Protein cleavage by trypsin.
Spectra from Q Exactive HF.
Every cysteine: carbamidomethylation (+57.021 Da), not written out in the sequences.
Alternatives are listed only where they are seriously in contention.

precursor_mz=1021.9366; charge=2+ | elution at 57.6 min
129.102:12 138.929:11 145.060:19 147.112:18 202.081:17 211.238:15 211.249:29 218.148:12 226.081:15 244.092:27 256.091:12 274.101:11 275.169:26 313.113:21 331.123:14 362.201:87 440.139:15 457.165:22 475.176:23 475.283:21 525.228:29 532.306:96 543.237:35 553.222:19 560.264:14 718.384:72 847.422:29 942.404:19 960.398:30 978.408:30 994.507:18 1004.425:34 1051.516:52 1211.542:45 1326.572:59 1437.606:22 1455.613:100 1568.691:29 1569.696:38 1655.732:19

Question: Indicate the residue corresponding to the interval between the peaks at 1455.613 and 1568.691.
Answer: It works out to 113.078, which fits leucine or isoleucine (L/I) (residue mass 113.084).

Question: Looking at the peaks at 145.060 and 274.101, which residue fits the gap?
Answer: The residue matching the gap of 129.041 is glutamate (E), residue mass 129.043.

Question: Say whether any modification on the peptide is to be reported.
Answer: No modifications to list.

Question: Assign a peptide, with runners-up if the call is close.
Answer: GSENSIEDCGFEWGISGAK
Certainty: 90%

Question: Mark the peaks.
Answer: 147.112 (y1+), 218.148 (y2+), 275.169 (y3+), 362.201 (y4+), 475.283 (y5+), 532.306 (y6+), 718.384 (y7+), 847.422 (y8+), 1051.516 (y10+), 1211.542 (y11+), 1326.572 (y12+), 1455.613 (y13+), 1568.691 (y14+), 1655.732 (y15+), 145.060 (b2+), 274.101 (b3+), 475.176 (b5+), 129.102 (y1-H2O+), 1437.606 (y13-H2O+), 256.091 (b3-H2O+), 457.165 (b5-H2O+), 202.081 (internal NS), 226.081 (internal EN-H2O), 244.092 (internal EN), 313.113 (internal SEN-H2O), 331.123 (internal SEN), 1569.696 (y14+ 13C)